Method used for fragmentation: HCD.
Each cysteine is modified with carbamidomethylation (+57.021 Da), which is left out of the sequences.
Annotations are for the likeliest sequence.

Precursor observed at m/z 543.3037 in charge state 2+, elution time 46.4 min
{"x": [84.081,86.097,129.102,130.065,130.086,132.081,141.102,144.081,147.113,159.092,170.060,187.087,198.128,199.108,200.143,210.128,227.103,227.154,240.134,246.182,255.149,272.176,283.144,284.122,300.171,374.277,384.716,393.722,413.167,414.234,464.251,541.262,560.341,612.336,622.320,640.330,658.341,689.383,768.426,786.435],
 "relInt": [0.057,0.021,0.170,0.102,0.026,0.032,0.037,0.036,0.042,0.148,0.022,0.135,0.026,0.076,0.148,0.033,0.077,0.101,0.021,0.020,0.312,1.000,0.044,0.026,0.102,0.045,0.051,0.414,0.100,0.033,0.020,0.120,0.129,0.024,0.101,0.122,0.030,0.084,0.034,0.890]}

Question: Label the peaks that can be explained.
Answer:
- y1, 147.113
- y2, 246.182
- y3, 374.277
- y5, 560.341
- y6, 689.383
- y7, 786.435
- y7++, 393.722
- b2, 300.171
- y1-H2O, 129.102
- y1-NH3, 130.086
- y7-H2O, 768.426
- y7-H2O++, 384.716
- a2, 272.176
- internal PE-CO, 199.108
- internal PE, 227.103
- internal PEG, 284.122
- internal PEGE, 413.167
- internal GEKV, 414.234
- internal PEGEK, 541.262
- internal PEGEKV, 640.330
- Imm-K-NH3, 84.081
- Imm-L/I, 86.097
- Imm-W, 159.092

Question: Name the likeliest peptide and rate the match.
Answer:
#1 WIPEGEKVK [almost certain, 99%]

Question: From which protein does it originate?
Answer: Epidermal growth factor receptor (EGFR, P00533), residues 731 to 739.

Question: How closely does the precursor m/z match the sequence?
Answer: m/z (calc) = 543.3031; error = +1.1 ppm.